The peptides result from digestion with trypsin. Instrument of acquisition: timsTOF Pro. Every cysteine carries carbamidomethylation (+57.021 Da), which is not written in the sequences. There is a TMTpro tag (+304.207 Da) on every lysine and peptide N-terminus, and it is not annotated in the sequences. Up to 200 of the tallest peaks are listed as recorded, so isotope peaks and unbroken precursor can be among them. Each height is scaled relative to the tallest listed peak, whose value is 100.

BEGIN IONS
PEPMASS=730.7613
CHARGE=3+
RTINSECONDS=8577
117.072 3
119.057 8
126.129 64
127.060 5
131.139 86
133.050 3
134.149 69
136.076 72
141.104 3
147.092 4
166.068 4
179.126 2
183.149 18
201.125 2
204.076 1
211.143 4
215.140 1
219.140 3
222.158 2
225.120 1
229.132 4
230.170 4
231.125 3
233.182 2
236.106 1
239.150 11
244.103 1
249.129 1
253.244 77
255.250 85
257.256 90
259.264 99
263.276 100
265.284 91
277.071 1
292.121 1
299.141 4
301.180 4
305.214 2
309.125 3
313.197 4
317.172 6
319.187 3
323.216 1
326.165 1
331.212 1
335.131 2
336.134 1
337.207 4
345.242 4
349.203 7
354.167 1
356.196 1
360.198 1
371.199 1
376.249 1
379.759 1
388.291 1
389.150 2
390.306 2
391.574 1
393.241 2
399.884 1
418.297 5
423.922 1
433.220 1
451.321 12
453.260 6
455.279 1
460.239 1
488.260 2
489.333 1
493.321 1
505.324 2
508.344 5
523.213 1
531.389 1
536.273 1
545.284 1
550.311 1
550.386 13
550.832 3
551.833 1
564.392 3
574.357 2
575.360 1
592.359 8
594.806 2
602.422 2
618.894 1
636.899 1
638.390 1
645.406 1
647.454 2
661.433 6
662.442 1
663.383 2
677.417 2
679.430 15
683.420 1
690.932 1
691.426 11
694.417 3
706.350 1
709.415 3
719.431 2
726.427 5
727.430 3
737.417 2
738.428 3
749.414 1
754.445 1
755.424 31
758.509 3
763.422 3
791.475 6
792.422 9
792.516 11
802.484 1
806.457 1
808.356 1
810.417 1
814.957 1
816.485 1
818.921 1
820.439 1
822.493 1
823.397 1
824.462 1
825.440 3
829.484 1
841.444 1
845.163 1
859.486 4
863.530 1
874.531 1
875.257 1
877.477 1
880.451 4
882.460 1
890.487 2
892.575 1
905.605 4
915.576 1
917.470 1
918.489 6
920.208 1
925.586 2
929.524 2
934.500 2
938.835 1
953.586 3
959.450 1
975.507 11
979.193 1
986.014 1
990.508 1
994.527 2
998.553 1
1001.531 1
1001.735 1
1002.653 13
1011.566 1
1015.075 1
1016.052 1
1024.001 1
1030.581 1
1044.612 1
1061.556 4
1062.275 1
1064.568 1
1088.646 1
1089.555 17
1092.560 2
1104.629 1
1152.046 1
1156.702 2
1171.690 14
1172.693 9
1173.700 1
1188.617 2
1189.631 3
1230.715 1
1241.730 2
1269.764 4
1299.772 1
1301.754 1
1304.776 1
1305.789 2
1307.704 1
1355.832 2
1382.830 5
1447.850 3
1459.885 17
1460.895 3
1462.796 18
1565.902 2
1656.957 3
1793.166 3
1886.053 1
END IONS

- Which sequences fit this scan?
  LSSYYGNVPLIEVK
Certainty: 99%

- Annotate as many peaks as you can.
  126.129 = tag reporter, 131.139 = tag reporter, 134.149 = tag reporter, 136.076 = Y immonium, 305.214 = intact tag, 331.212 = y(3)-H2O(2+), 390.306 = a(1), 418.297 = b(1), 451.321 = y(1), 493.321 = y(6)-NH3(2+), 505.324 = b(2), 550.386 = y(2), 574.357 = b(3)-H2O, 575.360 = b(3)-H2O isotope, 592.359 = b(3), 636.899 = y(9)(2+), 679.430 = y(3), 709.415 = y(10)-H2O(2+), 727.430 = a(4), 737.417 = b(4)-H2O, 755.424 = b(4), 792.516 = y(4), 890.487 = a(5), 905.605 = y(5), 918.489 = b(5), 975.507 = b(6), 1002.653 = y(6), 1061.556 = a(7), 1089.555 = b(7), 1188.617 = b(8)

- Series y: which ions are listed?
  y1, y2, y3, y4, y5, y6 and y9.

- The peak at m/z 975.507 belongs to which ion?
  m/z 975.507 = b(6); the first 6 residues (LSSYYG), charge 1+.

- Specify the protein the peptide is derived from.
  DEAH-box helicase 32 (putative) (A0A8C2MA27), residues 232 to 245 (other genes whose proteins hold it: 2).